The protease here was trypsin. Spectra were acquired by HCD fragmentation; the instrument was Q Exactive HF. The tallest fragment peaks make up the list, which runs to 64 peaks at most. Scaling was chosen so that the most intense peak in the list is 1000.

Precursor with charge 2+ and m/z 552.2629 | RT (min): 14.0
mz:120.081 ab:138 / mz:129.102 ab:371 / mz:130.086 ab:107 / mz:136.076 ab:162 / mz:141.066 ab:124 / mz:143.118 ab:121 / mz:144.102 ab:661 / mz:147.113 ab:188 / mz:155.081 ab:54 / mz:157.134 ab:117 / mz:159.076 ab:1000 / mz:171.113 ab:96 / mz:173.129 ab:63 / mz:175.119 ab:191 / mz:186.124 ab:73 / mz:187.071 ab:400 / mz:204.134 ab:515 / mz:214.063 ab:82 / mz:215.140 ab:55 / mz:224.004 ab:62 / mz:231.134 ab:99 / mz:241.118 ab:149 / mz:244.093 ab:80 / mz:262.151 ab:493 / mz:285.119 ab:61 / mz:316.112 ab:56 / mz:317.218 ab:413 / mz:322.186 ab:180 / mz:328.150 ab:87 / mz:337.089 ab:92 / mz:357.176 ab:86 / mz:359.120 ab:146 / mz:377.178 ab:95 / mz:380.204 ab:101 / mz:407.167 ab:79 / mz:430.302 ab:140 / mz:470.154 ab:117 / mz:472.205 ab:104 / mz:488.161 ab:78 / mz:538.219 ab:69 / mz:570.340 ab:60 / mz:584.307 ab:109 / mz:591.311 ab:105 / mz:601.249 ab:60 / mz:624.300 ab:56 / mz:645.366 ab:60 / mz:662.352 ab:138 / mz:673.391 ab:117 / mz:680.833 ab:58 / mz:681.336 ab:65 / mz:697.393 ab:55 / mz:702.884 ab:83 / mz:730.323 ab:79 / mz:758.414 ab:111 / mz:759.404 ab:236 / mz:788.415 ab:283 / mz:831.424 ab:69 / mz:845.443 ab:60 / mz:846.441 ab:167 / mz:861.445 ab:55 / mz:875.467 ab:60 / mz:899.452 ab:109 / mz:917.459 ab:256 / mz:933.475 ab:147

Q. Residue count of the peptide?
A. Its length is 10 residues.

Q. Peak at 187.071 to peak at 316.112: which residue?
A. The gap equals 129.041 and corresponds to glutamate (E), which has a residue mass of 129.043.

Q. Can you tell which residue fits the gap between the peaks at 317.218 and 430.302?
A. A difference of 113.084 is observed; it matches leucine or isoleucine (L/I), residue mass 113.084.

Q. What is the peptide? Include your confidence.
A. DAEDNEILGK - confident, 99%

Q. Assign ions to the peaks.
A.
* 159.076 = a2+
* 204.134 = y2+
* 317.218 = y3+
* 187.071 = b2+
* 129.102 = y1-H2O+
* 788.415 = y7+
* 917.459 = y8+
* 147.113 = y1+
* 359.120 = internal EDN
* 430.302 = y4+
* 673.391 = y6+
* 899.452 = y8-H2O+
* 130.086 = y1-NH3+
* 472.205 = internal DNEI
* 357.176 = internal NEI
* 488.161 = internal EDNE
* 186.124 = y2-H2O+
* 316.112 = b3+

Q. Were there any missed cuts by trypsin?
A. None were missed.

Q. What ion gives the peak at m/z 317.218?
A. m/z 317.218 is identified as y3+, representing the last 3 residues (LGK), charge 1+.